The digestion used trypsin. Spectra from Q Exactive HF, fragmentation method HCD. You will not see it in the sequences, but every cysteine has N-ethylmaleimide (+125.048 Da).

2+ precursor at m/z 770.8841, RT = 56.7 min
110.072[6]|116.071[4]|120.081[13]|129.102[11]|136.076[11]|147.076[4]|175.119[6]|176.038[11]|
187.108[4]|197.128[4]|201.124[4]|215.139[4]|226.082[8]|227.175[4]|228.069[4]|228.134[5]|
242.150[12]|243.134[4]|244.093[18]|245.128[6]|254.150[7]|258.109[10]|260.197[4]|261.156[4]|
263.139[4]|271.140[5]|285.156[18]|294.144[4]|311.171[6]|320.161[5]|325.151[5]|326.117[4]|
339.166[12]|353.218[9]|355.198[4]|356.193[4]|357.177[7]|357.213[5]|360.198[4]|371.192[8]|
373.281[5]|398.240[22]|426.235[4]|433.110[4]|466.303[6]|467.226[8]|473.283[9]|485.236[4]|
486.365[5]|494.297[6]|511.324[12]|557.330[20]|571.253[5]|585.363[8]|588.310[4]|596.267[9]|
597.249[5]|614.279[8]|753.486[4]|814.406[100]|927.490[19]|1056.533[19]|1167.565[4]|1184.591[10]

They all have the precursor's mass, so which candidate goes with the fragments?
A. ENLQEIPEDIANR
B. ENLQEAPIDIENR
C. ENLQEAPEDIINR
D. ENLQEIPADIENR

Answer: A
Count of matched b and y ions: 12 for A, 8 for B, 8 for C and 9 for D.

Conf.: 0.99
Fragment assignments:
* 175.119 = y1 +R
* 360.198 = y3 +AN
* 473.283 = y4 +I
* 588.310 = y5 +D
* 814.406 = y7 +PE
* 927.490 = y8 +I
* 1056.533 = y9 +E
* 1184.591 = y10 +Q
* 244.093 = b2 +EN
* 357.177 = b3 +L
* 485.236 = b4 +Q
* 614.279 = b5 +E
* 1167.565 = y10-NH3
* 226.082 = b2-H2O
* 339.166 = b3-H2O
* 467.226 = b4-H2O
* 596.267 = b5-H2O
* 597.249 = b5-NH3
* 215.139 = EI-CO internal
* 228.134 = NL internal
* 242.150 = LQ internal
* 243.134 = EI internal
* 258.109 = QE internal
* 356.193 = NLQ internal
* 371.192 = LQE internal